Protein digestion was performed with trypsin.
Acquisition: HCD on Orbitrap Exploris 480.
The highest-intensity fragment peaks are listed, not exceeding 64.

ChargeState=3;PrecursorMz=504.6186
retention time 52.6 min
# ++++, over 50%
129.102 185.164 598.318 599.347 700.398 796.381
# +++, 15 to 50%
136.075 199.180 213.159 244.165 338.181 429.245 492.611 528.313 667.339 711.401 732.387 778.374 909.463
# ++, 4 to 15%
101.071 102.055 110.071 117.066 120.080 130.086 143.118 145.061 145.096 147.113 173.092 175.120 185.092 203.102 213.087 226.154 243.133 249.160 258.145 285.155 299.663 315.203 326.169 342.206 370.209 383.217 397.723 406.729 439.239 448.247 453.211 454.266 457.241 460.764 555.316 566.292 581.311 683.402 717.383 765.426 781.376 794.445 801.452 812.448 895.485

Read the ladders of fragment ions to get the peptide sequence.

For precursor m/z 504.6186 and charge 3+: neutral mass 1510.834 Da.

The y ladder begins at 19.018 (water plus a proton) and is read from the C-terminus:
y1 147.113: +128.095 = K
y2 244.165: +97.052 = P
y3 315.203: +71.038 = A
y4 429.245: +114.042 = N
y5 528.313: +99.068 = V
y6 599.347: +71.034 = A
y7 700.398: +101.051 = T
y8 801.452: +101.054 = T
Between the last y ion and the whole peptide (MH+): 710.39 = an unassigned stretch

Here is the b series, read from the N-terminus and starting from a proton (1.007):
b2 145.061: +144.054 = a gap (could be G + S, in either order)
b3 258.145: +113.084 = L/I
b(n) 598.318: +340.173 = an unassigned stretch
b(n) 711.401: +113.083 = L/I
b(n) 812.448: +101.047 = T

Partial sequence: <144.054>L<340.173>LTTAVNAPK. L = Leu or Ile.

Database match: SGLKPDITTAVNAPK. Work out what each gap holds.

144.054 = SG (calculated 144.053)
340.173 = KPD (calculated 340.175)
Total: 1510.836 Da calculated, 1510.834 Da from the precursor.

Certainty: 99%
Fragment matches:
* 117.066 = a2
* 129.102 = y1-H2O
* 130.086 = y1-NH3
* 145.061 = b2
* 147.113 = y1
* 226.154 = y2-H2O
* 244.165 = y2
* 258.145 = b3
* 285.155 = internal AVN
* 299.663 = b6++
* 315.203 = y3
* 326.169 = internal PDI
* 397.723 = b8-H2O++
* 406.729 = b8++
* 429.245 = y4
* 448.247 = b9-H2O++
* 454.266 = internal LKPD
* 528.313 = y5
* 598.318 = b6
* 599.347 = y6
* 700.398 = y7
* 711.401 = b7
* 794.445 = b8-H2O
* 801.452 = y8
* 812.448 = b8
* 895.485 = b9-H2O
Likely co-fragmented peptide: VIETIDYR, charge 2, m/z 504.77; its peaks: y1 175.120, b2 213.159, y2 338.181, y3 453.211, y4 566.292, y5 667.339, y6 796.381, y7 909.463